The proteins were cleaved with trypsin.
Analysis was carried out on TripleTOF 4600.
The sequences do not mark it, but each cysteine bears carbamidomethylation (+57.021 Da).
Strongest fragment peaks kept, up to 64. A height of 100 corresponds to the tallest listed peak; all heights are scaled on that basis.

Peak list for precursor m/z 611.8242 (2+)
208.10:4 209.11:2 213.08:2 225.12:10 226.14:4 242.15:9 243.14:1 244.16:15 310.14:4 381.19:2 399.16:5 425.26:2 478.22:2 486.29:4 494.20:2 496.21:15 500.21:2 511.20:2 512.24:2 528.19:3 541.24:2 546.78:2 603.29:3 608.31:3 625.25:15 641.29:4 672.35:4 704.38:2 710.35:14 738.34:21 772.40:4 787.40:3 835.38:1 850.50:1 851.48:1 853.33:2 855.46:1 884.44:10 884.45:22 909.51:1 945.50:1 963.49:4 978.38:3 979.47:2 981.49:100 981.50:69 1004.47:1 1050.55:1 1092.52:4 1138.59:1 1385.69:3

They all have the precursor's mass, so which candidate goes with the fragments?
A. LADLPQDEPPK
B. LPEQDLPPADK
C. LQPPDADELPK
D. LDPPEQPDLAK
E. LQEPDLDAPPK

Best fit: C
b and y ions with a match: 2 for A, 0 for B, 7 for C, 0 for D and 4 for E.

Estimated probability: 0.99
Ions assigned: 244.16 [y2] | 486.29 [y4] | 672.35 [y6] | 884.44 [y8] | 981.49 [y9] | 242.15 [b2] | 979.47 [b9] | 963.49 [y9-H2O] | 1092.52 [y10-NH3] | 225.12 [b2-NH3] | 496.21 [internal PPDAD] | 625.25 [internal PPDADE]